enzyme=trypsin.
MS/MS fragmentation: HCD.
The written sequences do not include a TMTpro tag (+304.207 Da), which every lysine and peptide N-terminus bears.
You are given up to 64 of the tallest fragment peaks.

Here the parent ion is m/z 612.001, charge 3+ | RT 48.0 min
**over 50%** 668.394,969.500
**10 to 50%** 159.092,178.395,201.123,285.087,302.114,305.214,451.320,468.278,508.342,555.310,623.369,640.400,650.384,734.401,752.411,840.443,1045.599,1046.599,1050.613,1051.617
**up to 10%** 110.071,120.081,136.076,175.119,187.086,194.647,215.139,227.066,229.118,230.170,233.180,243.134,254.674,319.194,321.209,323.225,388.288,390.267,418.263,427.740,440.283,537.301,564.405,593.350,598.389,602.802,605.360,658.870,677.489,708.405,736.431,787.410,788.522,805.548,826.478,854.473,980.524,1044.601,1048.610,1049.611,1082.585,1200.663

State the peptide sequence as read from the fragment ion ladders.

The precursor ion (m/z 612.001, charge 3+) has a neutral mass of 1832.981 Da.

The y series is read from the C-terminus and starts from water plus a proton (19.018):
y1 451.320: +432.302 = K(+304.21)
y2 508.342: +57.022 = G
y3 623.369: +115.027 = D
y4 752.411: +129.042 = E
y6 980.524: +228.113 = a gap that fits D + L/I, or E + V, or M + P (order open)
Difference between MH+ and the last y ion: 853.46 = a gap (residues unknown)

We read the b series from the N-terminus, starting from a proton (1.007):
b1 468.278: +467.271 = Y with the terminal +304.21
b2 555.310: +87.032 = S
b3 668.394: +113.084 = L/I
b4 854.473: +186.079 = W
b5 969.500: +115.027 = D
b6 1082.585: +113.085 = L/I

Sequence matched: YSIWDIEDGK (theoretical mass 1832.981 Da). Telling L from I takes more than these masses.

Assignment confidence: very strong, 99%
Fragment matches: 451.320 is y1; 508.342 is y2; 254.674 is y2^2+; 623.369 is y3; 752.411 is y4; 980.524 is y6; 468.278 is b1; 555.310 is b2; 668.394 is b3; 854.473 is b4; 969.500 is b5; 1082.585 is b6; 605.360 is y3-18; 734.401 is y4-18; 537.301 is b2-18; 650.384 is b3-18; 440.283 is a1; 640.400 is a3; 826.478 is a4; 201.123 is internal SI; 215.139 is internal IE-28; 229.118 is internal DI; 243.134 is internal IE; 302.114 is internal WD; 136.076 is Y immonium; 159.092 is W immonium; 305.214 is tag ion